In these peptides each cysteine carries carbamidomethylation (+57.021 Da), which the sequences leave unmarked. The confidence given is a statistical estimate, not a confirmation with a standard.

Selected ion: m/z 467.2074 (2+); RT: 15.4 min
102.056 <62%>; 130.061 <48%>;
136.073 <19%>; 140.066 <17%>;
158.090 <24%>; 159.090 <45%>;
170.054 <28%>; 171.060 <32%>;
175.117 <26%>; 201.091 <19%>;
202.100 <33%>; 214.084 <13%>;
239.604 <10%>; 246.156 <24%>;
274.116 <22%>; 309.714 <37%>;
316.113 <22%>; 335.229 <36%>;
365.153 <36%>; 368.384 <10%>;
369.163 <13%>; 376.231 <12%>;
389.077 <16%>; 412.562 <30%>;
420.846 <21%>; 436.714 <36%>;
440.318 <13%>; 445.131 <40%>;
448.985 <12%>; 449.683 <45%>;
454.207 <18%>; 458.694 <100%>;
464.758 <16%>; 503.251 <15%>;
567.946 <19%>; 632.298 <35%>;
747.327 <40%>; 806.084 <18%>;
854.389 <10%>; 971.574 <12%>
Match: WDEQEAR
Confidence: confident
PTMs: none
Calculated mass: 932.3988 Da
Mass error: +1.5 ppm
Intensity explained: 36%
Organism: Haloferax mediterranei
Order not shown by the fragments: Q4-E5
Fragment assignments: y1 (175.12), y2 (246.16), y4 (503.25), y5 (632.30), y6 (747.33), y1-NH3 (158.09), a2 (274.12), prec-NH3++ (458.69), E immonium (102.06), W immonium (159.09)

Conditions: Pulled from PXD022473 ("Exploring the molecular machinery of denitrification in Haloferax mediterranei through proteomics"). The origin of the sample is Haloferax mediterranei ATCC 33500. The sample: strain: R-4 (ATCC 33500); material: membrane fraction (detergent micelles); genotype: wild type; treatment: anaerobic with 50 mM nitrate (denitrifying); time: 6 days anaerobic incubation; medium: 20% salt water with 0.5% yeast extract; extract: Triton X-100 solubilised membrane proteins; method: reversed-phase peptide LC, positive ESI QTOF, Auto MS/MS. Cleavage enzyme: trypsin. Fragmentation = CID.